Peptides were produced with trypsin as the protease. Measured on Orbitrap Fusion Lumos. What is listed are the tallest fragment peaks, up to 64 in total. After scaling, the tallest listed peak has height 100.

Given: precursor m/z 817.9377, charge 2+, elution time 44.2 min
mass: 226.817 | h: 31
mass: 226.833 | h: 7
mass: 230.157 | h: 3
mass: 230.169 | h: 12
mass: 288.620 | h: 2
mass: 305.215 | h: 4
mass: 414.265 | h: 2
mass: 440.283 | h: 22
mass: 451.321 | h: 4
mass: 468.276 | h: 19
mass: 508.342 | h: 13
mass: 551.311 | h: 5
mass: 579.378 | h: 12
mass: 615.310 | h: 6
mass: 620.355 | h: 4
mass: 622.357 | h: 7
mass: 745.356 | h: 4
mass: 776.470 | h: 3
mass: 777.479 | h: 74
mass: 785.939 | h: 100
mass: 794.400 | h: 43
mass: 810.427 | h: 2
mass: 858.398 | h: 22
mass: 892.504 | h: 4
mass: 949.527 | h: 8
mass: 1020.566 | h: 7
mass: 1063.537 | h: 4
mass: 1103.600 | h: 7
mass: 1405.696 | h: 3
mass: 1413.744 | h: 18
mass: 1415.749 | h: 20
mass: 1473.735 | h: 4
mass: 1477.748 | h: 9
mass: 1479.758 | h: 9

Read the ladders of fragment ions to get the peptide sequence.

From precursor m/z 817.9377 and charge 2+, the neutral mass comes to 1633.861 Da.

The y-ion series, read from the C-terminus, with a start of 19.018 (water plus a proton):
y1 451.321: +432.303 = K(+304.21)
y2 508.342: +57.021 = G
y3 579.378: +71.036 = A
y5 777.479: +198.101 = a gap, perhaps P + T
y6 892.504: +115.025 = D
y7 949.527: +57.023 = G
y8 1020.566: +71.039 = A
Last y ion to whole peptide (MH+): 614.30 = a gap, perhaps M(+15.99) + Y, after taking off the terminal +304.21

b fragments, read from the N-terminus, starting with one proton (1.007):
b1 468.276: +467.269 = Y with the terminal +304.21
b2 615.310: +147.034 = M(+15.99)
b ion 858.398: +243.088 = a gap, perhaps D + Q, or E + N, or G + W

These steps get as far as (+304.21)-YM(+15.99)AGD(198.101 Da)AGK(+304.21), leaving the gaps open.

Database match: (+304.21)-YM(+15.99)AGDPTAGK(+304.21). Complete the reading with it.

198.101: PT, 198.100 by calculation
Whole peptide: calculated 1633.863 Da, measured 1633.861.

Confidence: 0.99
Explained peaks:
  305.215 whole tag
  440.283 a1
  451.321 y1
  468.276 b1
  508.342 y2
  551.311 b2-CH4SO
  579.378 y3
  615.310 b2
  777.479 y5
  785.939 parent-CH4SO^2+
  794.400 b5-CH4SO
  858.398 b5
  892.504 y6
  949.527 y7
  1020.566 y8
  1063.537 b8-CH4SO
  1103.600 y9-CH4SO